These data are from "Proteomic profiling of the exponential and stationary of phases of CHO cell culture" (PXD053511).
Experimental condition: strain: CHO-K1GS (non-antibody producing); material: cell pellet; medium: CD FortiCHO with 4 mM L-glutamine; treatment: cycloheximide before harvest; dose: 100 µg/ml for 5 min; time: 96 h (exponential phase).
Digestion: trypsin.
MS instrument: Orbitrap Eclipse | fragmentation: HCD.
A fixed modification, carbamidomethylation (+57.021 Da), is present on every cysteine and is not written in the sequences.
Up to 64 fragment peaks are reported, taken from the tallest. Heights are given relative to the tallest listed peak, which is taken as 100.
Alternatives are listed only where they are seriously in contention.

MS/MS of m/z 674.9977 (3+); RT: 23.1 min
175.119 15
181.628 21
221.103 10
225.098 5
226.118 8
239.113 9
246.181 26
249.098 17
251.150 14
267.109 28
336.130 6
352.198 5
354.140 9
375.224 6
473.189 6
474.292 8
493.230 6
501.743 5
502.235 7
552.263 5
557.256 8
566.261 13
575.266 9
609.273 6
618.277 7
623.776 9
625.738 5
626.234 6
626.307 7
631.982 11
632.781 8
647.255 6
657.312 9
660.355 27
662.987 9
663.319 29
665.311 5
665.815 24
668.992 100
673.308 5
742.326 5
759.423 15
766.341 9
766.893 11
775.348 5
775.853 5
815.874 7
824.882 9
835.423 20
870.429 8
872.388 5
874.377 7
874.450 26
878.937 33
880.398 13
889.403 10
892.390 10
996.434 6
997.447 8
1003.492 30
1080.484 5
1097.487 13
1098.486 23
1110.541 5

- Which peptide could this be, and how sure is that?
  EHSHSSLNKEDVGEVEVK
Confidence: confident

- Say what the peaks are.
  y2 at 246.181, y3 at 375.224, y4 at 474.292, y6 at 660.355, y7 at 759.423, y8 at 874.450, y9 at 1003.492, y14^2 at 766.893, y15^2 at 835.423, y16^2 at 878.937, y17^3 at 631.982, b2 at 267.109, b3 at 354.140, b8 at 892.390, b10^2 at 575.266, b11^2 at 632.781, b14^2 at 775.348, b15^2 at 824.882, b16^2 at 889.403, y16-17^2 at 870.429, b2-18 at 249.098, b3-18 at 336.130, b4-18 at 473.189, b6-18 at 647.255, b8-18 at 874.377, b9-18^2 at 501.743, b9-17^2 at 502.235, b10-18^2 at 566.261, b11-18^2 at 623.776, b12-18^2 at 673.308, b14-18^2 at 766.341, b15-18^2 at 815.874, b16-18^2 at 880.398, a2 at 239.113, precursor-18^3 at 668.992, internal HS at 225.098, b14^2 13C at 775.853